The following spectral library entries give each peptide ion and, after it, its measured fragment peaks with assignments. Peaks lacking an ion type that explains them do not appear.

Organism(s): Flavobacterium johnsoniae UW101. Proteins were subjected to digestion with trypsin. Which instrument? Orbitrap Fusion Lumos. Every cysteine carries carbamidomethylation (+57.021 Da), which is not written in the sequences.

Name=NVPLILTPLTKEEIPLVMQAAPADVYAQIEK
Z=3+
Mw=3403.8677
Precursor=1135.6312
| m/z | Relative | Annotation |
| :--- | :--- | :--- |
| 183.15 | 0.28 | internal PL-CO |
| 186.12 | 0.21 | a2 |
| 200.10 | 0.07 | internal QA |
| 211.14 | 0.54 | internal PL |
| 214.12 | 0.13 | b2 |
| 260.11 | 0.10 | internal MQ |
| 284.12 | 0.15 | internal PAD |
| 310.21 | 0.24 | internal VPL |
| 311.17 | 0.07 | b3 |
| 324.23 | 0.28 | internal PLI |
| 331.14 | 0.09 | internal MQA |
| 389.24 | 0.07 | y3 |
| 437.31 | 0.13 | internal PLIL |
| 537.34 | 0.08 | b5 |
| 538.36 | 0.15 | internal PLILT |
| 546.25 | 0.09 | internal PADVY |
| 569.31 | 0.09 | internal PLVMQ |
| 588.34 | 0.19 | y5 |
| 617.30 | 0.09 | internal PADVYA |
| 698.37 | 0.10 | internal PLTKEE |
| 751.40 | 0.16 | y6 |
| 751.47 | 0.09 | b7 |
| 850.47 | 0.14 | y7 |
| 965.50 | 0.11 | y8 |
| 1133.58 | 1.00 | y10 |
| 1204.62 | 0.37 | y11 |
| 1275.66 | 0.19 | y12 |
| 1448.84 | 0.21 | b13 |
| 1534.76 | 0.10 | y14 |
| 1561.92 | 0.25 | b14 |
Certainty: 0.99

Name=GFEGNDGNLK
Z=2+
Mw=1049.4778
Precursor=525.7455
| m/z | Relative | Annotation |
| :--- | :--- | :--- |
| 102.05 | 0.08 | Imm-E |
| 120.08 | 0.35 | Imm-F |
| 129.10 | 0.25 | y1-H2O |
| 130.09 | 0.09 | y1-NH3 |
| 147.11 | 0.13 | y1 |
| 177.10 | 1.00 | a2 |
| 205.10 | 0.20 | b2 |
| 260.20 | 0.04 | y2 |
| 431.26 | 0.20 | y4 |
| 546.29 | 0.08 | y5 |
| 660.33 | 0.06 | y6 |
| 717.35 | 0.46 | y7 |
| 828.39 | 0.17 | y8-H2O |
| 846.39 | 0.39 | y8 |
Certainty: 0.99

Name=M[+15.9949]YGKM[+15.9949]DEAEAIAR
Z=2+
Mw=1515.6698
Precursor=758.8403
| m/z | Relative | Annotation |
| :--- | :--- | :--- |
| 175.12 | 0.14 | y1 |
| 283.11 | 0.49 | a2 |
| 311.11 | 0.20 | b2 |
| 430.27 | 0.16 | y4 |
| 571.79 | 0.22 | y11-CH4SO++ |
| 575.28 | 0.20 | y10++ |
| 603.79 | 0.16 | y11++ |
| 630.36 | 0.23 | y6 |
| 726.84 | 1.00 | precursor-CH4SO++ |
| 874.42 | 0.33 | y8 |
| 957.46 | 0.47 | y9-CH4SO |
| 1021.45 | 0.25 | y9 |
| 1206.58 | 0.15 | y11 |
Certainty: 0.99